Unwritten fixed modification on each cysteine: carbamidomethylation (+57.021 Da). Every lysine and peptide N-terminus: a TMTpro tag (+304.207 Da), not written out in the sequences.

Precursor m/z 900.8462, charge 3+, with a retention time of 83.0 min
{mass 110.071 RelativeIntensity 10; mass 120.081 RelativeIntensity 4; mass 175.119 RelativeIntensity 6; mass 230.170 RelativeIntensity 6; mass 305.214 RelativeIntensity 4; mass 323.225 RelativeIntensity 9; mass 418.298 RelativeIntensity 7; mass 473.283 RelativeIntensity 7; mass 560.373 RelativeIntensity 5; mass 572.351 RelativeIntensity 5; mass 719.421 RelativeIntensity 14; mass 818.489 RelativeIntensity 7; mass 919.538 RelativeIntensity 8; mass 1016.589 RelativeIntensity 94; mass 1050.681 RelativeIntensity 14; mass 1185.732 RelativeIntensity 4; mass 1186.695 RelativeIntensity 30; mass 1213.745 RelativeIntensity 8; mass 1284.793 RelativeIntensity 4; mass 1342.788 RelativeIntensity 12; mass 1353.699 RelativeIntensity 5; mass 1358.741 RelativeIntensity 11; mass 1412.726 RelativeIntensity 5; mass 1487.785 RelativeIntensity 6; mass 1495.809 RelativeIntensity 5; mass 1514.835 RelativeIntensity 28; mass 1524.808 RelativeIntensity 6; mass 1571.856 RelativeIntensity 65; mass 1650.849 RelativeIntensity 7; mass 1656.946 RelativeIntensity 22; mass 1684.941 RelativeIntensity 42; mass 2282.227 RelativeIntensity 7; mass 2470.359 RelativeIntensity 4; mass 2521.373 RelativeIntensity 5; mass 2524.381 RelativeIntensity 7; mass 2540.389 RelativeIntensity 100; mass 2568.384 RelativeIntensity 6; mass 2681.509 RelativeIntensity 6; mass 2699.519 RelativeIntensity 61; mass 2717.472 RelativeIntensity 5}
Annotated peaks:
y1: 175.119
y5: 473.283
y6: 572.351
y7: 719.421
y8: 818.489
y9: 919.538
y10: 1016.589
y12: 1186.695
y14: 1358.741
y15: 1487.785
y16: 1650.849
b1: 418.298
b4: 1050.681
b5: 1213.745
b6: 1342.788
b8: 1514.835
b9: 1571.856
b10: 1684.941
a10: 1656.946
imm(F): 120.081
whole tag: 305.214
First choice: IKAEYEGDGIPTVFVAVAGR
Chance of being right: 99%
Mass error: +0.9 ppm
Explained intensity: 61%
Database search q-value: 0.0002
Neutral mass: 2699.517 Da
Stretches of unproven order: K2-E4, G7-D8, A16-G19

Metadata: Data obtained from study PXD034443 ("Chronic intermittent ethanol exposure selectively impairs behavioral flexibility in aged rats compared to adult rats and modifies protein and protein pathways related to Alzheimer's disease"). Material from Rattus norvegicus was analysed. Conditions of this sample: material: hippocampus; time: aged (70 weeks old at start); tmt mix: ethanol gavage and water gavage rats; fraction: 10. Digestion enzyme: trypsin. Data acquired on Q Exactive HF.